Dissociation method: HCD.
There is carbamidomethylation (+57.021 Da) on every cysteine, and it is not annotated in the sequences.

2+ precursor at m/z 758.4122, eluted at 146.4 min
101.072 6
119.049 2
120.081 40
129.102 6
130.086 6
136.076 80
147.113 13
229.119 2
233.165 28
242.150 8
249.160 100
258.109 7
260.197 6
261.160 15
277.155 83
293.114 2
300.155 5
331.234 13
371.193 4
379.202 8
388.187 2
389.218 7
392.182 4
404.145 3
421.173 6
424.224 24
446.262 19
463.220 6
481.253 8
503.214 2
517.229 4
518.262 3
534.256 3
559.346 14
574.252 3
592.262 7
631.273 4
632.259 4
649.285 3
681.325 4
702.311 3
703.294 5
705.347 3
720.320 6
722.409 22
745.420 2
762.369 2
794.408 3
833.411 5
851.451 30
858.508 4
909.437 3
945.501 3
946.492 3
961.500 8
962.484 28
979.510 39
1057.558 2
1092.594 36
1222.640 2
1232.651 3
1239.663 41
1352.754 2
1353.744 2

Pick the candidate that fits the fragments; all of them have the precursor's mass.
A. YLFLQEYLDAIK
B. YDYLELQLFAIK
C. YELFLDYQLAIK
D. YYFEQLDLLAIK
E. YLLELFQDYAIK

Choice A, YLFLQEYLDAIK.

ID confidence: 99%
Peak annotations:
m/z 249.160: a(2)+
m/z 277.155: b(2)+
m/z 136.076: Imm-Y
m/z 1239.663: y(10)+
m/z 120.081: Imm-F
m/z 979.510: y(8)+
m/z 1092.594: y(9)+
m/z 851.451: y(7)+
m/z 962.484: y(8)-NH3+
m/z 233.165: LF-CO internal
m/z 424.224: b(3)+
m/z 722.409: y(6)+
m/z 446.262: y(4)+
m/z 261.160: LF internal
m/z 559.346: y(5)+
m/z 331.234: y(3)+
m/z 147.113: y(1)+
m/z 242.150: LQ internal
m/z 961.500: y(8)-H2O+
m/z 481.253: y(8)-H2O++
m/z 258.109: QE internal
m/z 389.218: FLQ internal
m/z 463.220: YLDA internal
m/z 129.102: y(1)-H2O+
m/z 260.197: y(2)+
m/z 130.086: y(1)-NH3+
m/z 101.072: Imm-Q
m/z 421.173: QEY internal
m/z 300.155: LDA internal
m/z 371.193: LQE internal
m/z 392.182: YLD internal
m/z 534.256: LQEY internal
m/z 518.262: FLQE internal
m/z 794.408: b(6)+
m/z 229.119: LD internal
m/z 1352.754: y(11)+
m/z 1222.640: y(10)-NH3+
m/z 293.114: EY internal